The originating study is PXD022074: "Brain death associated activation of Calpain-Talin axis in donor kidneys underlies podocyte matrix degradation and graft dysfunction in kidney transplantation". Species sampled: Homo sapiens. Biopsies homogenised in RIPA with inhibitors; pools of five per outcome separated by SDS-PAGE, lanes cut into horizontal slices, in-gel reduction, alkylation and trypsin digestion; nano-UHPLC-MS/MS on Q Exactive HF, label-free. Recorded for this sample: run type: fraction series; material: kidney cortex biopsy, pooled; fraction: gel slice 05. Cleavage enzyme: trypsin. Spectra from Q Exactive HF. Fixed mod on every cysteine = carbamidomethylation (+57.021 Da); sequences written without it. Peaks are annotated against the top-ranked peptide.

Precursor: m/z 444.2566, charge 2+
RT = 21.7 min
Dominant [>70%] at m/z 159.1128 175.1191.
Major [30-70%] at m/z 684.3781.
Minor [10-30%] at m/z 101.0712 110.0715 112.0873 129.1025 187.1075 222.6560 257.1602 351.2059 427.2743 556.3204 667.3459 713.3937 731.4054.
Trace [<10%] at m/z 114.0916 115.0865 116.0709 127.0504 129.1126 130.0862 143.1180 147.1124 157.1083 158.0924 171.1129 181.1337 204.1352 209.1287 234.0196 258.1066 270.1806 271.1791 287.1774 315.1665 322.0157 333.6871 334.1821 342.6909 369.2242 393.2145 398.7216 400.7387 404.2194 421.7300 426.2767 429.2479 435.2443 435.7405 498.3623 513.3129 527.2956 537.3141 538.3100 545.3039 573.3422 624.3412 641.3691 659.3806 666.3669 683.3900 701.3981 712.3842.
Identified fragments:
immonium Q	101.07
immonium R-NH3	112.09
immonium R	129.11
y1-H2O	157.11
y1-NH3	158.09
a2	159.11
y1	175.12
b2	187.11
internal QE	258.11
y4++	287.18
b3	315.17
y5-NH3++	342.69
y5++	351.21
y6++	400.74
y3-NH3	427.27
prec-NH3++	435.74
internal QELR	527.30
y4-NH3	556.32
y4	573.34
y5-H2O	683.39
y5-NH3	684.38
y5	701.40
b6	713.39
Top candidate: SVQELRR
Estimated confidence: likely
Precursor neutral mass: 886.499 Da